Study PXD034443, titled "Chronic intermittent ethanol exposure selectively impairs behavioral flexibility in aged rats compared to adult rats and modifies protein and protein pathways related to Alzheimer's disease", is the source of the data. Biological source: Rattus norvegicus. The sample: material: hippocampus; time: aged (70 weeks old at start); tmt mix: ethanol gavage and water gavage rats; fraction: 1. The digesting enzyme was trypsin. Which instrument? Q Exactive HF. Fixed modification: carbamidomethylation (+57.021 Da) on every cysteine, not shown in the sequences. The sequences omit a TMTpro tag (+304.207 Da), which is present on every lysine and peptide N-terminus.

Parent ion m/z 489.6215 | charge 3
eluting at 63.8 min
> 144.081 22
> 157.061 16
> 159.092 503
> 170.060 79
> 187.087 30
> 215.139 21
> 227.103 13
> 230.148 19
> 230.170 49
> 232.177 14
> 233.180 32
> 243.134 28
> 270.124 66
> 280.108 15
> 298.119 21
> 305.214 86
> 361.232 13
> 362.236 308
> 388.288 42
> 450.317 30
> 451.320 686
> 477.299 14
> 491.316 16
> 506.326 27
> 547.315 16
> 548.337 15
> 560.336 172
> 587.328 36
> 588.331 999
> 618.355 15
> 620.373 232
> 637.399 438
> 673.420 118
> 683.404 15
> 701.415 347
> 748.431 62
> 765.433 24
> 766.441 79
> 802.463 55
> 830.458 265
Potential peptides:
* GPELEWK (0.99)
Calculated mass: 1465.8426 Da
Mass error: +0.0 ppm
Backbone bonds with an ion: 5 of 6
From protein: NADH:ubiquinone oxidoreductase subunit V3 (Ndufv3, G3V644)
Neutral mass: 1465.843 Da
Fragment annotation:
> 144.081 22 <?>
> 157.061 16 <?>
> 159.092 503 <imm W>
> 170.060 79 <?>
> 187.087 30 <?>
> 215.139 21 <int. EL-CO>
> 227.103 13 <int. PE>
> 230.148 19 <?>
> 230.170 49 <?>
> 232.177 14 <?>
> 233.180 32 <?>
> 243.134 28 <int. EL>
> 270.124 66 <?>
> 280.108 15 <?>
> 298.119 21 <?>
> 305.214 86 <intact tag>
> 361.232 13 <?>
> 362.236 308 <b1>
> 388.288 42 <?>
> 450.317 30 <?>
> 451.320 686 <y1>
> 477.299 14 <?>
> 491.316 16 <?>
> 506.326 27 <?>
> 547.315 16 <?>
> 548.337 15 <?>
> 560.336 172 <a3>
> 587.328 36 <?>
> 588.331 999 <b3>
> 618.355 15 <?>
> 620.373 232 <y2-NH3>
> 637.399 438 <y2>
> 673.420 118 <a4>
> 683.404 15 <b4-H2O>
> 701.415 347 <b4>
> 748.431 62 <y3-H2O>
> 765.433 24 <?>
> 766.441 79 <y3>
> 802.463 55 <a5>
> 830.458 265 <b5>